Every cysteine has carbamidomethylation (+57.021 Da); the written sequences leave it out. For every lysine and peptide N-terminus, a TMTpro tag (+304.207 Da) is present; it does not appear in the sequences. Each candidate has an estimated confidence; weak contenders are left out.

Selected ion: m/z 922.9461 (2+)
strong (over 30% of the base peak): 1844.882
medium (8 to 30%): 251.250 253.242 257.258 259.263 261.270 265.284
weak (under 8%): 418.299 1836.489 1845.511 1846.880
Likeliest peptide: LMMLQSCSGPTCR
Probability: 60%
Observed mass: 1843.878 Da
Fragment assignments: 418.299 = b1 | 1844.882 = parent

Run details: The sample under study is from Cricetulus griseus. Recorded for this sample: run type: fraction series; strain: CHO-K1 GS; material: cells; extract: tryptic peptides, high pH reversed-phase fraction; fraction: fraction 4. Proteins were proteolysed with trypsin. Instrument: timsTOF Pro.